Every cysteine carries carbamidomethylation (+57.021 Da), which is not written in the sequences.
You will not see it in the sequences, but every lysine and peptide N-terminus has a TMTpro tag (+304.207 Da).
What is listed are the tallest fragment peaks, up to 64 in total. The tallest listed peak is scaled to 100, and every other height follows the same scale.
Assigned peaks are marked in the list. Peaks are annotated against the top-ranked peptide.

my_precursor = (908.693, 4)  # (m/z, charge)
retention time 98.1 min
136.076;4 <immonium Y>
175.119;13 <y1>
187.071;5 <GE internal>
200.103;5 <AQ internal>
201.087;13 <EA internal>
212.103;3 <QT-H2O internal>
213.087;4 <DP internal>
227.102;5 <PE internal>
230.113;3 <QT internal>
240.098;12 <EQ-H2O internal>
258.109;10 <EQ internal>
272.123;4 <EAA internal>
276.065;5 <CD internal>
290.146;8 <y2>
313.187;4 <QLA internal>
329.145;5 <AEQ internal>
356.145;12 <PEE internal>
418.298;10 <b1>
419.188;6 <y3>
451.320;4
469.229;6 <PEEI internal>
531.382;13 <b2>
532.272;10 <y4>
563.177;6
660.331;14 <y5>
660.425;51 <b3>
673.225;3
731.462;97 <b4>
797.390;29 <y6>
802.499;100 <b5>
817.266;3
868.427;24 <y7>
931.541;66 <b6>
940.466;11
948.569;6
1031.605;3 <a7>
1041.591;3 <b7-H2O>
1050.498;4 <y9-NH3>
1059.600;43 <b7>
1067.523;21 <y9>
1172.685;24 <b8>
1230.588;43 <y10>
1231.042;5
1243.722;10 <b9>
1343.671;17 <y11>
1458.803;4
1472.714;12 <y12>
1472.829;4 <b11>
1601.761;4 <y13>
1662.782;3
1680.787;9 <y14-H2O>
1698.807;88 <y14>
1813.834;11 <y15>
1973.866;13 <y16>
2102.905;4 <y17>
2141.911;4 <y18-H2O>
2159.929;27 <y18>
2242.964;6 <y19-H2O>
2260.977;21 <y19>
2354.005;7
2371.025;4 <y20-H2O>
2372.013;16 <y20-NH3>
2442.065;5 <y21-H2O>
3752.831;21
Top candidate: LLEAAEQLAQTGECDPEEIYQAAHQLEDR
Conf.: 0.99
Alternatives: -
Molecular formula: C148[13C]7H244N40[15N]2O56S
Theoretical neutral mass: 3630.7433 Da
Cleavages seen: 27 of 28
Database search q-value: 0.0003
Source protein: Triple functional domain protein (Trio, F1M0Z1)
Location: 627-655
Organism: Rattus norvegicus
Observed mass: 3630.743 Da

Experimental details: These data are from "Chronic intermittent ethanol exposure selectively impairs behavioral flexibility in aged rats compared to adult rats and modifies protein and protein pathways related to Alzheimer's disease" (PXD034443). This one is from Rattus norvegicus. The sample: material: hippocampus; time: young adult (8 weeks old at start); tmt mix: ethanol gavage and water gavage rats; fraction: 15. Protease for the digest: trypsin. Data acquired on Q Exactive HF.